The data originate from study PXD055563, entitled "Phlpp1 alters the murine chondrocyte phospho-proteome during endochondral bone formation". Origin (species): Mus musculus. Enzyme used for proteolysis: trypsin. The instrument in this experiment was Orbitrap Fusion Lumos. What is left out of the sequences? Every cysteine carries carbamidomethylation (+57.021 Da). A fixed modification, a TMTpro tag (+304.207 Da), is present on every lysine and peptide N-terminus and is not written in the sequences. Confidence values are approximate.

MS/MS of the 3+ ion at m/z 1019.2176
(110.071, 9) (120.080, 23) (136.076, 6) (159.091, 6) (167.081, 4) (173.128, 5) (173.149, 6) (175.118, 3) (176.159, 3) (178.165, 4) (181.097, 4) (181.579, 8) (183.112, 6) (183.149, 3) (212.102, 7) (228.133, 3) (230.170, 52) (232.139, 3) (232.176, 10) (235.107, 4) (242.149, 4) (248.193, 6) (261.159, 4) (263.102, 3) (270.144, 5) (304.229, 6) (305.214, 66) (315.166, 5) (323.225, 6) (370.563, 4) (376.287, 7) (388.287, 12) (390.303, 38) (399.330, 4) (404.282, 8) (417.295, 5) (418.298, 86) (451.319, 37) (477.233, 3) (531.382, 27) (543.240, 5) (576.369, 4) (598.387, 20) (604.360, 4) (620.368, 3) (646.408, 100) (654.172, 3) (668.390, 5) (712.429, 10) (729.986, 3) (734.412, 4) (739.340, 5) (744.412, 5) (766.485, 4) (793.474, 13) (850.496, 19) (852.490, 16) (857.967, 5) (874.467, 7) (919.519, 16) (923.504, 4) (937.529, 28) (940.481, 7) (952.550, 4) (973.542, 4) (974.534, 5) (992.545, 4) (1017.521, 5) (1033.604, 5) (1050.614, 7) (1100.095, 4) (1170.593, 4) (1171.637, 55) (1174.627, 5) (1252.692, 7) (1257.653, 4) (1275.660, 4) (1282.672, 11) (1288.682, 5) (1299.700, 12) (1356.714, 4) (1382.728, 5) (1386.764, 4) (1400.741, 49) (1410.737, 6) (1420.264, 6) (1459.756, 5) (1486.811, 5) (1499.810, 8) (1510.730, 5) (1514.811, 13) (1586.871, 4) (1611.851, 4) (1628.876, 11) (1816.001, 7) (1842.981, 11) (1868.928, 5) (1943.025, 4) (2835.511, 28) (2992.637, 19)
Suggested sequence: no reliable match
Observed mass: 3054.631 Da